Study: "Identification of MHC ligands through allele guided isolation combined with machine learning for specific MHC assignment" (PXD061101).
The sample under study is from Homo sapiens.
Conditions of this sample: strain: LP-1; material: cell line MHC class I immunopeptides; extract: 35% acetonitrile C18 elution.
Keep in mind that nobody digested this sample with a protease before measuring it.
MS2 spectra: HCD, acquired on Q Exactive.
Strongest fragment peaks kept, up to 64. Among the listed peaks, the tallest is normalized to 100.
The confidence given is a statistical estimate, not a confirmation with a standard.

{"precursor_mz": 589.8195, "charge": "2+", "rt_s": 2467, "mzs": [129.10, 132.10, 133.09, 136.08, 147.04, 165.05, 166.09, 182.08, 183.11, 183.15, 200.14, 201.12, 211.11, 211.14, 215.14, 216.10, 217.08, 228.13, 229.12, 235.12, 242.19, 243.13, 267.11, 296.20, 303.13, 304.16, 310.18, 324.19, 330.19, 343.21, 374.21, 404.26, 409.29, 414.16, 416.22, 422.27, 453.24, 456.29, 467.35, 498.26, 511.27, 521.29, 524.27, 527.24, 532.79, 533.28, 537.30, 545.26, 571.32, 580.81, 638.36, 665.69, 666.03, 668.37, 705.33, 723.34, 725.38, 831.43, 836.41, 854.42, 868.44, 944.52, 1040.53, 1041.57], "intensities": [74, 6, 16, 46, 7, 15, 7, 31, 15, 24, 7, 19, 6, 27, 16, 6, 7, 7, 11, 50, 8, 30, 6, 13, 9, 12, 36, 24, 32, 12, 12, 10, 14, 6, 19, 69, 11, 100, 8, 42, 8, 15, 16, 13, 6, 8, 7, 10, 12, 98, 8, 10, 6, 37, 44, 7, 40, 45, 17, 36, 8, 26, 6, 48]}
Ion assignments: y1 +L = 132.10 | y4 +PAR = 456.29 | y5 +D = 571.32 | y6 +P = 668.37 | y7 +Y = 831.43 | y7++ = 416.22 | y8 +I = 944.52 | y9 +P = 1041.57 | y9++ = 521.29 | b2 +HP = 235.12 | b4 +IY = 511.27 | b6 +PD = 723.34 | b9++ +PAR = 524.27 | b3-H2O = 330.19 | b6-H2O = 705.33 | precursor-H2O++ = 580.81 | internal PI-CO = 183.15 | internal PI = 211.14 | internal PIY = 374.21 | imm Y = 136.08
Best match: HPIYPDPARL
Probability: 99%
Mods: none
Elemental formula: C55H83N15O14
Theoretical neutral mass: 1177.6244 Da
Precursor mass error: +0.0 ppm
Explained intensity: 48%
Organism: Homo sapiens